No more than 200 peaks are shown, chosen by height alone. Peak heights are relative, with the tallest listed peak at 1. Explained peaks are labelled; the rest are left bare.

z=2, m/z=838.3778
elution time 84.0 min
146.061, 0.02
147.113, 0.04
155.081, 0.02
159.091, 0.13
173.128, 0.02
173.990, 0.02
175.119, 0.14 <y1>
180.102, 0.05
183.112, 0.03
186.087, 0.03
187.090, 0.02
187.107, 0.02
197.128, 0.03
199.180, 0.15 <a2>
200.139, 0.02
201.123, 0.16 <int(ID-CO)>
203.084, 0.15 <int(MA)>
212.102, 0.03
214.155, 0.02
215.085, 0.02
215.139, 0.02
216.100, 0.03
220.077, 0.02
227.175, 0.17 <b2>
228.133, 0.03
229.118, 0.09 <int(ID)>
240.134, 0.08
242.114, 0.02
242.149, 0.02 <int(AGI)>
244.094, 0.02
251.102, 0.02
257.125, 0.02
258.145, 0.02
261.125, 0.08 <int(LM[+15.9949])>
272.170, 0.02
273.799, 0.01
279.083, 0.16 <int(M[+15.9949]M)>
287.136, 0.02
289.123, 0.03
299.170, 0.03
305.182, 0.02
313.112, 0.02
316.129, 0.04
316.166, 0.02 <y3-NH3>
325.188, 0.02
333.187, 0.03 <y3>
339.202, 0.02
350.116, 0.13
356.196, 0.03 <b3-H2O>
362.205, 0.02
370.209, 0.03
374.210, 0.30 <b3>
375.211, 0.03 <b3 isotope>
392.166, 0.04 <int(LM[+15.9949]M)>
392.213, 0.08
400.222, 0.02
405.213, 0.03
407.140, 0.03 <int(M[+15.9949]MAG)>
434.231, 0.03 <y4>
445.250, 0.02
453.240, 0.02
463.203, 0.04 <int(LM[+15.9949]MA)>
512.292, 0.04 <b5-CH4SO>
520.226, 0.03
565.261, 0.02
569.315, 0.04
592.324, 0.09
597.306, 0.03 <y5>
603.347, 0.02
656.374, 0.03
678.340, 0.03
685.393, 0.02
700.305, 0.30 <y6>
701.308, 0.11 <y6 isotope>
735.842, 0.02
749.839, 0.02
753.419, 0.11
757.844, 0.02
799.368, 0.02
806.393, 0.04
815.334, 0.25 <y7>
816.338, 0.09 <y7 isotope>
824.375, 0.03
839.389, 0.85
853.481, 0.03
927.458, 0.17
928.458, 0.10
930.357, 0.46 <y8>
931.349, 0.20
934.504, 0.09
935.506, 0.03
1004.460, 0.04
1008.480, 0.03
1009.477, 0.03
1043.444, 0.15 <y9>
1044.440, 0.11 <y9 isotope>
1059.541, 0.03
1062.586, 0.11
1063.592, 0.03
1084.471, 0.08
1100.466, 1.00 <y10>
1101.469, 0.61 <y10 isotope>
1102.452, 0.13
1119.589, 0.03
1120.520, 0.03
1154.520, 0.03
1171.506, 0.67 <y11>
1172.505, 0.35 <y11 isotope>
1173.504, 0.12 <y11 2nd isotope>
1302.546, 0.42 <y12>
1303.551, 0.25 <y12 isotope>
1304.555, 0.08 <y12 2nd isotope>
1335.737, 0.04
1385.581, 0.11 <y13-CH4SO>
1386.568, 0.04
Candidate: LLM[+15.9949]MAGIDDCYTSAR
Confidence: 99%
Modified residues: oxidation on M3 | Monoisotopic mass: 1674.7415 Da | Precursor mass error: -0.3 ppm | Matched intensity: 63% | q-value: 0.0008 | Measured neutral mass: 1674.741 Da | Stretches of unproven order: S13-A14

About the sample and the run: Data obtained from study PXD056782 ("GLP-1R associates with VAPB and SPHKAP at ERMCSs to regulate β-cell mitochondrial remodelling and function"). Organism(s): Rattus norvegicus. The study asks how the activated GLP-1 receptor in pancreatic beta cells links to mitochondrial remodelling. Anti-FLAG co-immunoprecipitates from rat INS-1 832/3 cells stably expressing SNAP/FLAG-tagged human GLP-1R were analysed by label-free LC-MS/MS to define receptor interactors under vehicle versus brief agonist stimulation. Peptides were produced with trypsin as the protease. Fragmentation: HCD; instrument: Q Exactive.